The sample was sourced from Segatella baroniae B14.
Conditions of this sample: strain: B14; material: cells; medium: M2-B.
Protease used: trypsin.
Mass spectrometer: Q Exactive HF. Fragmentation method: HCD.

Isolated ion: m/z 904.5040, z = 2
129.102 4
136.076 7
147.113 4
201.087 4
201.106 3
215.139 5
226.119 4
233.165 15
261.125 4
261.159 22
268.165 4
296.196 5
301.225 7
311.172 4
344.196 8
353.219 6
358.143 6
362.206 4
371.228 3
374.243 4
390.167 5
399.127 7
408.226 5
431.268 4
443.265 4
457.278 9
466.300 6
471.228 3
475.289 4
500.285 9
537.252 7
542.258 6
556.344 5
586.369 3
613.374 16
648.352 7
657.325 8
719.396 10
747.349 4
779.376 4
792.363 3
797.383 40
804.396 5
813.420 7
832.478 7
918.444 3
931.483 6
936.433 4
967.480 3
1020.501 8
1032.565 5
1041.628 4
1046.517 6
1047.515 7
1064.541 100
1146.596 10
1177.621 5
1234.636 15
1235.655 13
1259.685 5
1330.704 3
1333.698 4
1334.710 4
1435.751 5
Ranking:
* LFLTVGIPGLPYEFNK: confident, 99%
Modifications: none
Molecular formula: C89H134N18O22
Monoisotopic mass: 1806.9920 Da
Matched intensity: 61%
Cleavages seen: 10 of 15
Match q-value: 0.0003
Source protein: SusD/RagB family protein (PBR_2401, D8DUK8)
Location: 365-380
Taxon: Segatella baroniae
Neutral mass: 1806.993 Da
Peak assignments:
129.102,y1-H2O
136.076,immonium Y
147.113,y1
215.139,LT internal
233.165,a2
261.159,b2
268.165,GIP internal
344.196,FLT-H2O internal
362.206,FLT internal
371.228,LTVG internal
374.243,b3
390.167,PYE internal
408.226,y3
457.278,b4-H2O
475.289,b4
556.344,b5-H2O
613.374,b6-H2O
657.325,PGLPYE internal
779.376,y6-H2O
797.383,y6
967.480,y8
1046.517,y9-H2O
1047.515,y9-NH3
1064.541,y9
1177.621,y10
1234.636,y11
1333.698,y12
1334.710,y12 M+1